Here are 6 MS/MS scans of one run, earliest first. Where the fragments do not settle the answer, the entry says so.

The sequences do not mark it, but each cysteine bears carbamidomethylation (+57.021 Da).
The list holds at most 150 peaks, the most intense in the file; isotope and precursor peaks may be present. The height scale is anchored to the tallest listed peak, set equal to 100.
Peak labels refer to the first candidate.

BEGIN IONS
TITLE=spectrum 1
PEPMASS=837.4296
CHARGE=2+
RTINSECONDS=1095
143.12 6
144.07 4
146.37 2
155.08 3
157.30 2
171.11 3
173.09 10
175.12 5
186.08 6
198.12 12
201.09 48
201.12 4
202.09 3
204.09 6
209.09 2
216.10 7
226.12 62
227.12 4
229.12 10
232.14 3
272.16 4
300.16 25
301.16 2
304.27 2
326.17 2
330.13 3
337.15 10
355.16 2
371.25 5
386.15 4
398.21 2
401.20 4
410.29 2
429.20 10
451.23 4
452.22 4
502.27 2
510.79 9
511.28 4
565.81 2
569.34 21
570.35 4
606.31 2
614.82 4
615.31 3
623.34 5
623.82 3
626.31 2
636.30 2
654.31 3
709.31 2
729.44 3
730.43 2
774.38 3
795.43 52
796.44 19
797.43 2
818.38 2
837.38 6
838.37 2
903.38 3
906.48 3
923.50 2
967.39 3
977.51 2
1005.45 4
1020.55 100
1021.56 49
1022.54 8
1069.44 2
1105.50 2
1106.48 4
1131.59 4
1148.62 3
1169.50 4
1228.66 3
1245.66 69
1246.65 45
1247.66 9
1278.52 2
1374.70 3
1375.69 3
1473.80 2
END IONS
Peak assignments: y1 +R 175.12, y3 +PV 371.25, y5 +PT 569.34, y7 +PE 795.43, y8 +Q 923.50, y9 +P 1020.55, y9++ 510.79, y10 +Q 1148.62, y11 +P 1245.66, y11++ 623.34, y12 +E 1374.70, y13 +V 1473.80, b2 +AE 201.09, b3 +V 300.16, b4 +E 429.20, b6 +PQ 654.31, b10 1105.50, y8-NH3 906.48, y9-NH3++ 502.27, y10-NH3 1131.59, y10-H2O++ 565.81, y11-NH3 1228.66, y11-NH3++ 614.82, b6-H2O 636.30, a2 173.09, a3 272.16, PQ-CO internal 198.12, EV-CO internal 201.12, PQ internal 226.12, EV internal 229.12, VEP internal 326.17, EPQ-H2O internal 337.15, EPQ internal 355.16, PQPQ internal 451.23, EPQP internal 452.22, b2 isotope 202.09, PQ internal isotope 227.12, b3 isotope 301.16, y7 isotope 796.44
Candidate: AEVEPQPQPEPTPVR
ID confidence: confident, 99%
Molecular formula: C73H116N20O25; Monoisotopic mass: 1672.8420 Da; Error: +1.6 ppm; Matched intensity: 69%; Order not fixed by the main ion series: A1-E2, P9-E10, P11-T12, P13-V14

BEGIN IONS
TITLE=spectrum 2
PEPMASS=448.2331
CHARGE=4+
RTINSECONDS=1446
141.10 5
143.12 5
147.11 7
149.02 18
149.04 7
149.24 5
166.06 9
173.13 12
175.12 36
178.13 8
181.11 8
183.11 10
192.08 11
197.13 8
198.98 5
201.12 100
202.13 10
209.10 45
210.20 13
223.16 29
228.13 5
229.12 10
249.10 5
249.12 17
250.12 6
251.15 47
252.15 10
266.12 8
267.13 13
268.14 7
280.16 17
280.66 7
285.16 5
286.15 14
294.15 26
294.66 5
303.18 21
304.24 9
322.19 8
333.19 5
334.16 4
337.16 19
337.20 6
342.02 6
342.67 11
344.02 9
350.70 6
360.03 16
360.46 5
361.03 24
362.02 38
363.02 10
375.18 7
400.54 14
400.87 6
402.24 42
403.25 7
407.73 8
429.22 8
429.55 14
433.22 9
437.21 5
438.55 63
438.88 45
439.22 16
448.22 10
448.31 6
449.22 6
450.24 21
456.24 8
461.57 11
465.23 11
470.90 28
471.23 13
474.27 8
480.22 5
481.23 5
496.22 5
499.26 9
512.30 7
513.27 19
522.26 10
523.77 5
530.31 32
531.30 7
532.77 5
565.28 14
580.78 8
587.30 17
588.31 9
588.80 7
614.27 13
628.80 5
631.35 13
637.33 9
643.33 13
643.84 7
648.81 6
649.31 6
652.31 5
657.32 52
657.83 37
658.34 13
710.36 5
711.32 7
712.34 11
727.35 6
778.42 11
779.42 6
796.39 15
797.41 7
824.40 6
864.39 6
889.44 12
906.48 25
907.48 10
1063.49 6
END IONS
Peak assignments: y2 +FT 267.13, b2 +HL 251.15, b3 +A 322.19, b4 +Q 450.24, b5 +H 587.30, b5++ 294.15, b6++ +L 350.70, b9++ +NND 522.26, b10+++ +R 400.54, b11++ +N 657.32, b11+++ 438.55, b12+++ +P 470.90, y2-H2O 249.12, b4-NH3 433.22, b7-NH3 797.41, b11-NH3++ 648.81, a2 223.16, b2 isotope 252.15, b5++ isotope 294.66, b11+++ isotope 438.88, b11+++ 2nd isotope 439.22, b12+++ isotope 471.23, b11-NH3++ isotope 649.31
Candidate: HLAQHLNNDRNPLFT
ID confidence: confident, 99%
Molecular formula: C78H120N26O23; Monoisotopic mass: 1788.9020 Da; Error: +0.7 ppm; Matched intensity: 29%; Order not fixed by the main ion series: H1-L2, N7-D9, F14-T15

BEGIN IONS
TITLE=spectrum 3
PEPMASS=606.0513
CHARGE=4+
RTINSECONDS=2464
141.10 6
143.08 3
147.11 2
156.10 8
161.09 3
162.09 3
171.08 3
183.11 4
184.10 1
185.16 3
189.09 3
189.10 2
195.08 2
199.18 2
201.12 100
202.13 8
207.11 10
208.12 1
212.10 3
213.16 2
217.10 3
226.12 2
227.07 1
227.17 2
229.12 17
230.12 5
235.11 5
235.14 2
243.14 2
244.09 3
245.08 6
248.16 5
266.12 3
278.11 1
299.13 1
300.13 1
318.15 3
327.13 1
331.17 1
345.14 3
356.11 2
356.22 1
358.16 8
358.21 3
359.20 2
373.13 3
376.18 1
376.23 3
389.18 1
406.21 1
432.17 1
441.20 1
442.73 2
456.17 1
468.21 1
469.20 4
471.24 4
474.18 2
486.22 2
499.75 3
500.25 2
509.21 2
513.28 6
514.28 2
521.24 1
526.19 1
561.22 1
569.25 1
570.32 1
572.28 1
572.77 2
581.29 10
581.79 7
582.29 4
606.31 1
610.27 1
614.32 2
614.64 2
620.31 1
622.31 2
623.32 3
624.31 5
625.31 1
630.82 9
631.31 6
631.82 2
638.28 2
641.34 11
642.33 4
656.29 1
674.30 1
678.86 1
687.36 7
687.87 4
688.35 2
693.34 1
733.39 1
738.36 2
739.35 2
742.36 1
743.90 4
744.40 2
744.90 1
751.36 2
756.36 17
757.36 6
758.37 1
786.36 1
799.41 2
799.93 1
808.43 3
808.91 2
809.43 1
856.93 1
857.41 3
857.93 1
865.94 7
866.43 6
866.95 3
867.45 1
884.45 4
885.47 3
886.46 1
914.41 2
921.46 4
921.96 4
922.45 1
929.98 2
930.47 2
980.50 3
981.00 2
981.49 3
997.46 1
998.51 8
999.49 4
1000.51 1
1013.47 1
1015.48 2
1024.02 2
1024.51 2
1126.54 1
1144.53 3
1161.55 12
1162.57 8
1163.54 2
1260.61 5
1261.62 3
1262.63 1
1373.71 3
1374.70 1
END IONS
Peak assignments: y1 +K 147.11, y11++ 581.29, y12++ +V 630.82, b10 1161.55, b11 +V 1260.61, y2-NH3 201.12, y11-H2O++ 572.28, y11-NH3++ 572.77, y12-NH3++ 622.31, b10-NH3 1144.53, y2-NH3 isotope 202.13, y11++ isotope 581.79, y11++ 2nd isotope 582.29, b11 isotope 1261.62, b11 2nd isotope 1262.63
Candidate: ATFIADNELWVVTSFMAYGSAK
ID confidence: possible, 40%

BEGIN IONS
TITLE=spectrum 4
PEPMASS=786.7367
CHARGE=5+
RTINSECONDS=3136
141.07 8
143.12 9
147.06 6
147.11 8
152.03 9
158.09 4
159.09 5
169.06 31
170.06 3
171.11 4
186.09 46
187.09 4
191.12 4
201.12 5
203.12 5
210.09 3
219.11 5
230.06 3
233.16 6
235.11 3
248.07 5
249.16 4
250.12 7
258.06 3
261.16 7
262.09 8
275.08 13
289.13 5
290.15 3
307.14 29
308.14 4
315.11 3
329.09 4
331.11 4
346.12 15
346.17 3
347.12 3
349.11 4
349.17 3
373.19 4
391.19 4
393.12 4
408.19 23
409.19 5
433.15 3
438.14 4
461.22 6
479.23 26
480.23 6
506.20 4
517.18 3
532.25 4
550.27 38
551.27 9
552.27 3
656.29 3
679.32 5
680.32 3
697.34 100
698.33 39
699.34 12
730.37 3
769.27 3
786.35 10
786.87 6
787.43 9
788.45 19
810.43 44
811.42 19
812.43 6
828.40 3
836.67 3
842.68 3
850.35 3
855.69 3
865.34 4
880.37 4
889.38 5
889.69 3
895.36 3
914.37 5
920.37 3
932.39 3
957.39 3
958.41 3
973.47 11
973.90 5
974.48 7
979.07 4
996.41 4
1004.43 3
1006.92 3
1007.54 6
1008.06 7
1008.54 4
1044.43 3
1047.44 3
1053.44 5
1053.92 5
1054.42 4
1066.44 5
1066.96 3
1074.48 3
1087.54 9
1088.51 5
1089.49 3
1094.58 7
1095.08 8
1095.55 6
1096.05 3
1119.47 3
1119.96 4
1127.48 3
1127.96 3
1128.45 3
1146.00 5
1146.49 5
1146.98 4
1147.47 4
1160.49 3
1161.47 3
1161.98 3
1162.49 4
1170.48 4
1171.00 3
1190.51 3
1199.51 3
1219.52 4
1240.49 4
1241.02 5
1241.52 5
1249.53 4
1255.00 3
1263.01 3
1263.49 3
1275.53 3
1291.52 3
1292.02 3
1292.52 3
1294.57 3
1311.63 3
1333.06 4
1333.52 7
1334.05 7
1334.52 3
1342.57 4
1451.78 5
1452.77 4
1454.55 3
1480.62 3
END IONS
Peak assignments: y1 +K 147.11, y2 +C 307.14, y3 +T 408.19, y4 +A 479.23, y5 +A 550.27, y6 +F 697.34, y6++ 349.17, y7 +I 810.43, y8 +Y 973.47, y9 +N 1087.54, y19++ 1146.00, b2 +GQ 186.09, b3 +C 346.12, b4 +S 433.15, b17++ 957.39, b18++ +V 1006.92, b21++ +YDF 1219.52, b22++ +S 1263.01, b23++ +G 1291.52, b29+++ 1127.48, y2-H2O 289.13, y4-H2O 461.22, y5-H2O 532.25, y6-H2O 679.32, b2-NH3 169.06, b3-NH3 329.09, b16-NH3++ 880.37, b24-H2O++ 1333.06, b24-NH3++ 1333.52, a2 158.09, FA-CO internal 191.12, FA internal 219.11, CS-H2O internal 230.06, IF-CO internal 233.16, FS internal 235.11, CS internal 248.07, IF internal 261.16, TC internal 262.09, CN internal 275.08, FAA internal 290.15, CST-H2O internal 331.11, CST internal 349.11, NYI internal 391.19, CNY internal 438.14, imm. W 159.09, b2-NH3 isotope 170.06, b2 isotope 187.09, y2 isotope 308.14, b3 isotope 347.12, y3 isotope 409.19, y4 isotope 480.23, y5 isotope 551.27, y6-H2O isotope 680.32, y8 isotope 974.48, y19++ isotope 1146.49, b23++ isotope 1292.02, b23++ 2nd isotope 1292.52
Candidate: GQCSTWGAGHFSTFDHHVYDFSGTCNYIFAATCK
ID confidence: confident, 99%
Molecular formula: C174H237N47O53S3; Monoisotopic mass: 3928.6457 Da; Error: +0.4 ppm; Matched intensity: 56%; Order not fixed by the main ion series: G1-Q2, T5-D15, Y19-F21, T24-C25

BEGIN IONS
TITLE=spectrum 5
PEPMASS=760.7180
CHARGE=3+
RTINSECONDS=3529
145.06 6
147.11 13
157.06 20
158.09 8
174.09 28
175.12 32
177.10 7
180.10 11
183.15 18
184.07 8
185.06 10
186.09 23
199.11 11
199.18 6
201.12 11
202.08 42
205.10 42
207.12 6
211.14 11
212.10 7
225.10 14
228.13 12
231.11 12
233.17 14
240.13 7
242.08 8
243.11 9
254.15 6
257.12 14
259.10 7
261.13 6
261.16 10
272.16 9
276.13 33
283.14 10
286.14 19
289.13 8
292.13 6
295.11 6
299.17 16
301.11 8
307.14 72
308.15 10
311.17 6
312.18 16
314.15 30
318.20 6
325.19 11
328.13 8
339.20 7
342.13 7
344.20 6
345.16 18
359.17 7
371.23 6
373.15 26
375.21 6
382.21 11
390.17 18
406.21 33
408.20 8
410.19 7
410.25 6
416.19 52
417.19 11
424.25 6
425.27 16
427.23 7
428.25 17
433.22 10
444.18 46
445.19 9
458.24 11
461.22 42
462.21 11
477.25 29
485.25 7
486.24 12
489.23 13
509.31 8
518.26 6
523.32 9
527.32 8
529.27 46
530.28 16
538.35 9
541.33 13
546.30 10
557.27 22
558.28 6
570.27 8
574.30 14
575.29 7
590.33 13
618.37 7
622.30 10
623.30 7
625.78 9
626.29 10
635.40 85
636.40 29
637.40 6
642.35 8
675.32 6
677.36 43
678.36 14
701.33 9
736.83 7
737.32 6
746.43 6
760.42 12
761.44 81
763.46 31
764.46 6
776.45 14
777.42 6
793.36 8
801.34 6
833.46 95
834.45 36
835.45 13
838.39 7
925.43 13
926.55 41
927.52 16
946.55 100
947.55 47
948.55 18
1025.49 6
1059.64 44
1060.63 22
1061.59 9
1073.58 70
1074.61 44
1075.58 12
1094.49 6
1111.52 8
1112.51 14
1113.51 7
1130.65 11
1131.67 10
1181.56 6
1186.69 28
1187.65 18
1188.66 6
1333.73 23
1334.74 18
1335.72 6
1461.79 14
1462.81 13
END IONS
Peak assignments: y1 +R 175.12, y2 +H 312.18, y3 +I 425.27, y4 +I 538.35, y5 +P 635.40, y5++ 318.20, y6 +Q 763.46, y8 +FY 1073.58, y9 +I 1186.69, y10 +F 1333.73, y11 +Q 1461.79, b2 +NS 202.08, b3 +G 259.10, b11 1094.49, y1-NH3 158.09, y5-NH3 618.37, y6-NH3 746.43, b2-H2O 184.07, b2-NH3 185.06, b3-NH3 242.08, b4-H2O 328.13, b9-H2O 801.34, a2 174.09, a3 231.11, VQF internal 375.21, y5 isotope 636.40, y5 2nd isotope 637.40, y10 isotope 1334.74
Candidate: NSGSADSTVQFIFYQPIIHR
ID confidence: confident, 99%
Molecular formula: C103H154N28O31; Monoisotopic mass: 2279.1335 Da; Error: -0.6 ppm; Matched intensity: 21%; Order not fixed by the main ion series: N1-S2, S4-V9, F13-Y14
Looks chimeric with: FGANAILGVSLAVCK (2+, m/z 760.42): y1 147.11, b3 276.13, y3 406.21, b5 461.22, y4 477.25, b6 574.30, y8 833.46, y9 946.55

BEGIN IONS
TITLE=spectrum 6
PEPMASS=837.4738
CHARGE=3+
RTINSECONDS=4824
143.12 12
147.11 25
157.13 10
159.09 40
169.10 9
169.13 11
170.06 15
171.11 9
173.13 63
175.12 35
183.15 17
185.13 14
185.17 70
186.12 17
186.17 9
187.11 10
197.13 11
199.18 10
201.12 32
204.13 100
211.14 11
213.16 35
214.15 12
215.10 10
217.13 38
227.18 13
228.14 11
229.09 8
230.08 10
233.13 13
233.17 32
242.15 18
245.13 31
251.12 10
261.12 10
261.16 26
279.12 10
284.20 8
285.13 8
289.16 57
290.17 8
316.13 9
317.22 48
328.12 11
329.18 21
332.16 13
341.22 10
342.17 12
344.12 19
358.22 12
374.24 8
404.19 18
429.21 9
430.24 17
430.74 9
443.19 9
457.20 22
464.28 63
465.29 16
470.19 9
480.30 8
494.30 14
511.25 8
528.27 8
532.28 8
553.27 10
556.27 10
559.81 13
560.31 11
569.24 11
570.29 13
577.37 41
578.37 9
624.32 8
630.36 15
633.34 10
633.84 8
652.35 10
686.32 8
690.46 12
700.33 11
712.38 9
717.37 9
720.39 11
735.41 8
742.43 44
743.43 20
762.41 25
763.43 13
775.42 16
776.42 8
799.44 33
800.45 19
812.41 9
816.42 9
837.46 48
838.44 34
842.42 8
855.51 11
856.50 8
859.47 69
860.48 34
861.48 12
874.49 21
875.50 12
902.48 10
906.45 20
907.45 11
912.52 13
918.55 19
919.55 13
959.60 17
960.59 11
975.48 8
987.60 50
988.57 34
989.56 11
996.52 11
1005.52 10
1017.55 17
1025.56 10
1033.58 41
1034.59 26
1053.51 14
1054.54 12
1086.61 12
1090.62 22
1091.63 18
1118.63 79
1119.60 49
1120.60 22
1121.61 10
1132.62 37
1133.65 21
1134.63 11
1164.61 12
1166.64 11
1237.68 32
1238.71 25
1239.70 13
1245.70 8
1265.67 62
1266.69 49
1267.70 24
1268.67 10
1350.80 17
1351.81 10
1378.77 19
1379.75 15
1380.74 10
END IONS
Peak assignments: y1 +K 147.11, y2 +G 204.13, y3 +L 317.22, y4 +F 464.28, y5 +L 577.37, y6 +I 690.46, y8 +NN 918.55, y9 +D 1033.58, y10 +V 1132.62, y11 +I 1245.70, y13++ +MF 762.41, b2 +LV 213.16, b5 +FNR 630.36, b7 +PF 874.49, b8 +L 987.60, b8++ 494.30, b9 +M 1118.63, b9++ 559.81, b10 +F 1265.67, b10++ 633.34, b11 +I 1378.77, y2-H2O 186.12, y2-NH3 187.11, b15-NH3++ 902.48, a2 185.17, a9 1090.62, a10 1237.68, NNI internal 342.17, DNN internal 344.12, ILF internal 374.24, VDNN internal 443.19, DNNI internal 457.20, a2 isotope 186.17, y4 isotope 465.29, b9++ isotope 560.31, b10++ isotope 633.84, b7 isotope 875.50, y8 isotope 919.55, y9 isotope 1034.59, a9 isotope 1091.63
Candidate: LVFNRPFLMFIVDNNILFLGK
ID confidence: confident, 99%
Molecular formula: C122H188N28O27S; Monoisotopic mass: 2509.3919 Da; Error: +3.0 ppm; Matched intensity: 37%; Order not fixed by the main ion series: L1-V2, F3-R5, P6-F7

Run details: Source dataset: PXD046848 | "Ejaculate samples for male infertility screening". In terms of species, the sample is from Homo sapiens. Sample details: material: seminal plasma; clinical group: healthy normozoospermic fertile. For digestion, trypsin was used. MS instrument: Q Exactive HF.